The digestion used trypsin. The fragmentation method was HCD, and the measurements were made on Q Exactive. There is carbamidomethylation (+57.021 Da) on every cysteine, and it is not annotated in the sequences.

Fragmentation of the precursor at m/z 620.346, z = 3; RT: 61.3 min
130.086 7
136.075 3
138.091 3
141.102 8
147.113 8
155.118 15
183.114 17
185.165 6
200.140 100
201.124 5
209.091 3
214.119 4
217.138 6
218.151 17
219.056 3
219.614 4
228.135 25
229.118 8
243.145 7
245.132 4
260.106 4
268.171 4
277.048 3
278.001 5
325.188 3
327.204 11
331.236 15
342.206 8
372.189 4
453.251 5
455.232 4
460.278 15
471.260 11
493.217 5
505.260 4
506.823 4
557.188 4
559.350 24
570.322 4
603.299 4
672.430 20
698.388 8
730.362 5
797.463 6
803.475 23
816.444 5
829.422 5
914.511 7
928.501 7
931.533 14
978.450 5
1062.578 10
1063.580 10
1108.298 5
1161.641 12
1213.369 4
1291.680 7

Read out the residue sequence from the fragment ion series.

Neutral precursor mass: 1858.016 Da, from m/z 620.346 at charge 3+.

Series: y; read from: C-terminus; start: water plus a proton (19.018):
y1 147.113: +128.095 = K
y2 218.151: +71.038 = A
y3 331.236: +113.085 = L/I
y4 460.278: +129.042 = E
y5 559.350: +99.072 = V
y6 672.430: +113.080 = L/I
y7 803.475: +131.045 = M
y8 931.533: +128.058 = Q
y9 1062.578: +131.045 = M
y10 1161.641: +99.063 = V
From the end of the y ladder to the whole peptide (MH+): 697.38 = a gap (residues unknown)

b series | from N-terminus | start H+ (1.007):
b2 228.135: +227.128 = a gap that could be A + R, or L/I + N, or Q + V
b3 327.204: +99.069 = V
b 698.388: +371.184 = a gap (residues unknown)
b 797.463: +99.075 = V
b 928.501: +131.038 = M

Combined: (227.128 Da)V(371.184 Da)VMQMLVELAK. These steps give only the mass of each gap. Any L could be I.

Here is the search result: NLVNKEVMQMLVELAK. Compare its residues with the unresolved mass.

227.128 = NL (calculated 227.127)
371.184 = NKE (calculated 371.180)
The peptide's calculated mass is 1858.006 Da.

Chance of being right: 99%
Peaks accounted for: y1 = 147.113 | y2 = 218.151 | y3 = 331.236 | y4 = 460.278 | y5 = 559.350 | y6 = 672.430 | y7 = 803.475 | y8 = 931.533 | y9 = 1062.578 | y10 = 1161.641 | y14++ = 816.444 | b2 = 228.135 | b3 = 327.204 | b6 = 698.388 | b7 = 797.463 | b8 = 928.501 | y1-NH3 = 130.086 | y2-NH3 = 201.124 | y8-NH3 = 914.511 | a2 = 200.140 | int VN = 214.119 | int ML-CO = 217.138 | int EV = 229.118 | int NK = 243.145 | int ML = 245.132 | int MQ = 260.106 | int LVE = 342.206 | int NKE = 372.189 | int VNKE = 471.260 | y9 isotope = 1063.580